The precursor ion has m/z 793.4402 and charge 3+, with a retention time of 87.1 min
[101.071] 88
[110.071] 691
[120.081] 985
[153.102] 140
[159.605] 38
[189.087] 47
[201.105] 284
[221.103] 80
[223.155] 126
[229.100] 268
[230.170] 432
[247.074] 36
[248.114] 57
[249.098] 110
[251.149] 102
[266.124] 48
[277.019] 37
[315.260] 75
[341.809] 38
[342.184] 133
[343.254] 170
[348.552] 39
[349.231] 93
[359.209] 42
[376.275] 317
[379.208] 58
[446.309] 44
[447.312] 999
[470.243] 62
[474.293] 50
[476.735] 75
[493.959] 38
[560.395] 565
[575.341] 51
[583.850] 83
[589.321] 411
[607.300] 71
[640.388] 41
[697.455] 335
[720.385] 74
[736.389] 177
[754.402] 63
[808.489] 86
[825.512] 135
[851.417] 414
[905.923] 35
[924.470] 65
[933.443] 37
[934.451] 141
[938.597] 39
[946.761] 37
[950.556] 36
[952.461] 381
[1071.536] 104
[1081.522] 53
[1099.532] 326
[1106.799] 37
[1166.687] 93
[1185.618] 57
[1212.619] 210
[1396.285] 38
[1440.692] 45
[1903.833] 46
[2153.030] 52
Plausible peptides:
#1 [+229.1629]-LMDFDTFLPMLQHIAK[+229.1629] (confident)
PTMs: a TMT 6/10/11-plex tag on the N-terminus and a TMT 6/10/11-plex tag on K16; Calculated mass: 2377.2944 Da; Precursor mass error: +1.8 ppm; Explained intensity: 87%; Bonds covered: 14 of 15; Taxon: Oryctolagus cuniculus; Neutral mass: 2377.299 Da; Order taken from the database: P9-M10
Interpreted peaks:
[101.071] 88 <immonium Q>
[110.071] 691 <immonium H>
[120.081] 985 <immonium F>
[153.102] 140 <?>
[159.605] 38 <?>
[189.087] 47 <?>
[201.105] 284 <int(PM-CO)>
[221.103] 80 <?>
[223.155] 126 <int(HI-CO)>
[229.100] 268 <int(PM)>
[230.170] 432 <tag ion>
[247.074] 36 <int(MD)>
[248.114] 57 <?>
[249.098] 110 <?>
[251.149] 102 <int(HI)>
[266.124] 48 <int(QH)>
[277.019] 37 <?>
[315.260] 75 <a1>
[341.809] 38 <?>
[342.184] 133 <int(LPM)>
[343.254] 170 <b1>
[348.552] 39 <?>
[349.231] 93 <y4++>
[359.209] 42 <?>
[376.275] 317 <y1>
[379.208] 58 <int(LQH)>
[446.309] 44 <?>
[447.312] 999 <y2>
[470.243] 62 <int(PMLQ)>
[474.293] 50 <b2>
[476.735] 75 <?>
[493.959] 38 <?>
[560.395] 565 <y3>
[575.341] 51 <y8-NH3++>
[583.850] 83 <y8++>
[589.321] 411 <b3>
[607.300] 71 <int(PMLQH)>
[640.388] 41 <y9++>
[697.455] 335 <y4>
[720.385] 74 <int(PMLQHI)>
[736.389] 177 <b4>
[754.402] 63 <?>
[808.489] 86 <y5-NH3>
[825.512] 135 <y5>
[851.417] 414 <b5>
[905.923] 35 <?>
[924.470] 65 <a6>
[933.443] 37 <?>
[934.451] 141 <b6-H2O>
[938.597] 39 <y6>
[946.761] 37 <?>
[950.556] 36 <?>
[952.461] 381 <b6>
[1071.536] 104 <a7>
[1081.522] 53 <b7-H2O>
[1099.532] 326 <b7>
[1106.799] 37 <?>
[1166.687] 93 <y8>
[1185.618] 57 <?>
[1212.619] 210 <b8>
[1396.285] 38 <?>
[1440.692] 45 <?>
[1903.833] 46 <?>
[2153.030] 52 <?>

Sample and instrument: Organism of origin: Oryctolagus cuniculus. The study tests whether microflow LC-MS/MS can replace nanoflow LC-MS/MS for deep TMT-based proteomics, applied to rabbit left ventricular myocardium from severe daunorubicin-induced cardiomyopathy. Three daunorubicin-treated and three saline control rabbits were TMT-labelled, pooled, and analysed after 1D or 2D (high-pH fractionation) separation. Experimental condition: strain: New Zealand White; material: left ventricular myocardium; tmt channels: daunorubicin-treated and saline control, 3 animals each. Digestion: trypsin. The peptide ions were fragmented by HCD; the mass spectrometer was Q Exactive.